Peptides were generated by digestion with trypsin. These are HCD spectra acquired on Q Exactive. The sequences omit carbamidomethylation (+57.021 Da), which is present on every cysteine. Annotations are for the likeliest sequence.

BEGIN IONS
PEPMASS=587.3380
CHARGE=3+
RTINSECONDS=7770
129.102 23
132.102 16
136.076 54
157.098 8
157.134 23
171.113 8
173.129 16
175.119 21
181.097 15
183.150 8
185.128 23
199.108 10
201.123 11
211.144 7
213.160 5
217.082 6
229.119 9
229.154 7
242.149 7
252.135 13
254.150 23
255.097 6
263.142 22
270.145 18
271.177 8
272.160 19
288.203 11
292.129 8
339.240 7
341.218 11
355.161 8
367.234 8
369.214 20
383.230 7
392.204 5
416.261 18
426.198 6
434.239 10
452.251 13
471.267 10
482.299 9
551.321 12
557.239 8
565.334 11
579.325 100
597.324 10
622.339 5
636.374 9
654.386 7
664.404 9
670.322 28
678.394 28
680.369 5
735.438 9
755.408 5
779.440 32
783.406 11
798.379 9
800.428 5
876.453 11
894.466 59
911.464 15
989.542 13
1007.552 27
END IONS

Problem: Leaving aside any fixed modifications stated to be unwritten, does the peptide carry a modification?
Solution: Nope.

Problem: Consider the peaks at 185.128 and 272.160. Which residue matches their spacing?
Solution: The gap equals 87.032 and corresponds to serine (S), which has a residue mass of 87.032.

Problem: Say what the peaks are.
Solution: y1 +R = 175.119, y2 +I = 288.203, y3 +Q = 416.261, y4 +Y = 579.325, y5 +V = 678.394, y6 +T = 779.440, y7 +D = 894.466, y8 +L = 1007.552, b2 +LA = 185.128, b3 +S = 272.160, b5 +LP = 482.299, b7 +TA = 654.386, y2-NH3 = 271.177, y7-H2O = 876.453, y8-H2O = 989.542, b3-H2O = 254.150, b4-H2O = 367.234, b6-H2O = 565.334, b7-H2O = 636.374, b8-H2O = 735.438, a2 = 157.134, internal AV = 171.113, internal SL-CO = 173.129, internal PT-H2O = 181.097, internal LP-CO = 183.150, internal PT = 199.108, internal SL = 201.123, internal LP = 211.144, internal VL = 213.160, internal DT = 217.082, internal LD = 229.119, internal QI = 242.149, internal PTA-H2O = 252.135, internal PTA = 270.145, internal YQ = 292.129, internal ASLP = 369.214, internal LPTA = 383.230, internal PTAVLD = 597.324, immonium Y = 136.076

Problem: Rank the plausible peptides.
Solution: LASLPTAVLDTVYQIR, 99%

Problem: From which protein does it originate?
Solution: Uncharacterized protein (NEMVEDRAFT_v1g160897, A7RNE0), residues 297 to 312.

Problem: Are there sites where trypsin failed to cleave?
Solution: Zero.